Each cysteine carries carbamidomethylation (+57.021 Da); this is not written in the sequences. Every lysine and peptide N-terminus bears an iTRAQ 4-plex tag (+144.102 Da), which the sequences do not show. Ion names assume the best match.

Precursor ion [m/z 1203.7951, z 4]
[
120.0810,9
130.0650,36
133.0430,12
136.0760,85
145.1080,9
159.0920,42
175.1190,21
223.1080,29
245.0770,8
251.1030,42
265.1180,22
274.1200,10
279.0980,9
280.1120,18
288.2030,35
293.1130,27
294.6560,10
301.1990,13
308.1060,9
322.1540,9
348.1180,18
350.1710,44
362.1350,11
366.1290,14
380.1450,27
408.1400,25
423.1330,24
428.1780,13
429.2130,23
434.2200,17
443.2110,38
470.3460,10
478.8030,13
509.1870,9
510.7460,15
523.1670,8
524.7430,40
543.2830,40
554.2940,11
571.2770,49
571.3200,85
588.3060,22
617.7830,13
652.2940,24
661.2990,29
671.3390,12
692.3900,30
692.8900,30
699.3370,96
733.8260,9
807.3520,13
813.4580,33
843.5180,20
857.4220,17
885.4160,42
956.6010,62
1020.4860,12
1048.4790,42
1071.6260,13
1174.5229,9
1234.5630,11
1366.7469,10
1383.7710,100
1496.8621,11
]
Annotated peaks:
120.08: immonium F
133.04: immonium C(cam)
136.08: immonium Y
145.11: cleaved tag
159.09: immonium W
175.12: y1
223.11: int. SY-CO
245.08: int. ED
251.10: int. SY
265.12: int. YT
274.12: int. WS
279.10: int. DY
280.11: int. CF-CO
288.20: y2
293.11: int. YE
308.11: int. CF
348.12: int. DSY-H2O
350.17: b5++
362.14: int. SYE-H2O
366.13: int. DSY
380.15: int. SYE
408.14: int. DYE
423.13: int. CFD
428.18: int. PTND
434.22: b3
443.21: b6++
478.80: y7++
509.19: int. EYTD
523.17: int. DYED
524.74: b7++
543.28: a4
554.29: y5-NH3
571.28: b4
571.32: y5
617.78: b8++
652.29: b9-H2O++
661.30: b9++
671.34: a5
692.39: y11++
692.89: y11++ isotope
699.34: b5
733.83: b10-H2O++
807.35: b11++
813.46: int. PTNDLK
843.52: y6
857.42: a6
885.42: b6
956.60: y7
1020.49: a7
1048.48: b7
1071.63: y8
1234.56: b8
1366.75: y11-NH3
1383.77: y11
1496.86: y12
Ranking:
- TMGHQWYWSYEYTDYEDLCFDSYMIPTNDLKPGELR, 0.90
Modified residues: only the fixed ones
Chemical formula: C213[13C]6H307N49[15N]2O66S3
Theoretical neutral mass: 4811.1538 Da
Precursor mass error: -0.5 ppm
Share of listed intensity explained: 91%
Backbone bonds with an ion: 16 of 35
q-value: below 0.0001
Residues the ladder does not order: T1-G3, Y10-E11, Y12-M24, P26-N28, P32-E34

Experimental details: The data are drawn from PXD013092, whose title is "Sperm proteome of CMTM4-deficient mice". The sample was sourced from Mus musculus. Experimental condition: material: sperm; itraq mix: Cmtm4 knockout and wild type. The proteins underwent trypsin digestion. Acquired on Q Exactive.